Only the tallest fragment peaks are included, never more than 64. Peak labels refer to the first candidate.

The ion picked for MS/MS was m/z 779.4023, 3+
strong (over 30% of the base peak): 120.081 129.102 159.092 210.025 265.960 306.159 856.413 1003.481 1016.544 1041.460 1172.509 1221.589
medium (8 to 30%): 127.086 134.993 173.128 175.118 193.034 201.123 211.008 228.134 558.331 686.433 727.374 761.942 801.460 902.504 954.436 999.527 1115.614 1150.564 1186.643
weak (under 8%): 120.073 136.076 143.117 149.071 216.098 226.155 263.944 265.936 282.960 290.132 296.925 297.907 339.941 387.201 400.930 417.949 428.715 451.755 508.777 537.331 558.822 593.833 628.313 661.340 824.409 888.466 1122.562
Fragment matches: none
Interpretation: unknown

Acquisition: Digestion protease: trypsin. These spectra were measured on Q Exactive Plus.